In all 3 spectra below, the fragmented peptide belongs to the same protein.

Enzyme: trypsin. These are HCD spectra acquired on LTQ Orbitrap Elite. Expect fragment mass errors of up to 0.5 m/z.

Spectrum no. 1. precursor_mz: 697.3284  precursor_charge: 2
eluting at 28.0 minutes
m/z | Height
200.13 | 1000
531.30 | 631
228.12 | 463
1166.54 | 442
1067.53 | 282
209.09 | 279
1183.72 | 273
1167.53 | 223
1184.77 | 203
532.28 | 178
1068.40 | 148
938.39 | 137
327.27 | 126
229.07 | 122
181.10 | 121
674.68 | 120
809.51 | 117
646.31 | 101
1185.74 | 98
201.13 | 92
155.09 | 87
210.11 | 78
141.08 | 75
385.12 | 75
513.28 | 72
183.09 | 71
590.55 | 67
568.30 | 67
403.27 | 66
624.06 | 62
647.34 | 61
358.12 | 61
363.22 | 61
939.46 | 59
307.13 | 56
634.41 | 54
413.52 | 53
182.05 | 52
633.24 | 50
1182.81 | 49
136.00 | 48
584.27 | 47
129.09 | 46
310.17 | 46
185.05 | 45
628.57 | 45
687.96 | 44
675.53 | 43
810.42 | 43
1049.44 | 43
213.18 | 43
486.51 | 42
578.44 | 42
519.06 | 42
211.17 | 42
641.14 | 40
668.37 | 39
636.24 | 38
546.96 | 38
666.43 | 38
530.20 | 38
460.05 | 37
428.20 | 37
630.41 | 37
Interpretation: NIVEEYDPATDK (0.99)
Assigned peaks:
363.22: y3+
531.30: y5+
646.31: y6+
809.51: y7+
938.39: y8+
1067.53: y9+
1166.54: y10+
228.12: b2+
327.27: b3+
129.09: y1-H2O+
513.28: y5-H2O+
1049.44: y9-H2O+
310.17: b3-NH3+
568.30: b5-NH3+
200.13: a2+
428.20: a4+
136.00: imm. Y
532.28: y5+ M+1
810.42: y7+ M+1
939.46: y8+ M+1
1068.40: y9+ M+1
1167.53: y10+ M+1

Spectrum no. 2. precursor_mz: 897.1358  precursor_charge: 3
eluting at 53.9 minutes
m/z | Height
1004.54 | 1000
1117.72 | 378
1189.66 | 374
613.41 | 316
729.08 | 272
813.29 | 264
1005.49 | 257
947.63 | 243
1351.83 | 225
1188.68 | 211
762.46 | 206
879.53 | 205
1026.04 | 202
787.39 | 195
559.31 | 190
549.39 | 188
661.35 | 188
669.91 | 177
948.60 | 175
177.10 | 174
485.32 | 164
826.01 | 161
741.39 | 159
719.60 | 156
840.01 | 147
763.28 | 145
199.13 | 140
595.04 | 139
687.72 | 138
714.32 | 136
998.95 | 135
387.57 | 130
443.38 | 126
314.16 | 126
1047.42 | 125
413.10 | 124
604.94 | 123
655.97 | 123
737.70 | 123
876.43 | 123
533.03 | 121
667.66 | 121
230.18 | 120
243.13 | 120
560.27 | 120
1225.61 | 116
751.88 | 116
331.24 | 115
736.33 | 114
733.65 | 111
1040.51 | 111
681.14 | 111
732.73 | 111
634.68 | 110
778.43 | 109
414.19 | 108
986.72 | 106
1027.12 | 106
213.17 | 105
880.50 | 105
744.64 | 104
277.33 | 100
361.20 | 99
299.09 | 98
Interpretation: YNHEAVVLNGQIYAIGGQTTGAATLK (0.99)
Assigned peaks:
361.20: y3+
661.35: y7+
331.24: y7++
762.46: y8+
947.63: y10+
1004.54: y11+
1117.72: y12+
559.31: y12++
1188.68: y13+
595.04: y13++
1351.83: y14+
714.32: b6+
813.29: b7+
1040.51: b9+
549.39: b10++
1225.61: b11+
613.41: b11++
669.91: b12++
787.39: b14++
485.32: y5-H2O+
948.60: y10+ M+1
1005.49: y11+ M+1

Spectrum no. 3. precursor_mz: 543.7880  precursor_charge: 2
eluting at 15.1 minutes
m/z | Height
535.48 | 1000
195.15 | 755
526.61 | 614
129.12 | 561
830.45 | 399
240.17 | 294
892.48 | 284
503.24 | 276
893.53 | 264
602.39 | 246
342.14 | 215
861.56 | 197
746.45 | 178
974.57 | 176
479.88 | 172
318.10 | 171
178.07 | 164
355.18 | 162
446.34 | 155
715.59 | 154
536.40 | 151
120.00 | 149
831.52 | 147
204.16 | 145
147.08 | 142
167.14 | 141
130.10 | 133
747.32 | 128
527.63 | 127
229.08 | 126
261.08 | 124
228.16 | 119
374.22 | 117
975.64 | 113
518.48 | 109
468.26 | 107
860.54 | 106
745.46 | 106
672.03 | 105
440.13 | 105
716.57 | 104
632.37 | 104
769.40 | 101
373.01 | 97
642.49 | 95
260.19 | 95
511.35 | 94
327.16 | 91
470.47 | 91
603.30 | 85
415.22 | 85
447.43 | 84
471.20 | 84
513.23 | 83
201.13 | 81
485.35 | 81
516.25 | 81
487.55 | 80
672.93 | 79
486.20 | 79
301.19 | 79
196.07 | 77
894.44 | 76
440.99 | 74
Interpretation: GHFGATVVNGK (0.99)
Assigned peaks:
147.08: y1+
204.16: y2+
318.10: y3+
516.25: y5+
745.46: y8+
892.48: y9+
195.15: b2+
342.14: b3+
769.40: b8+
129.12: y1-H2O+
301.19: y3-NH3+
167.14: a2+
120.00: imm. F

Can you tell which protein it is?
Kelch repeat protein (Ccel_0108, B8I4E2, Ruminiclostridium cellulolyticum).

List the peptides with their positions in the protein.
YNHEAVVLNGQIYAIGGQTTGAATLK (45-70), GHFGATVVNGK (141-151), NIVEEYDPATDK (300-311).

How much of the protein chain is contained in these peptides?
They cover 11% of the protein, 49 of its 445 residues.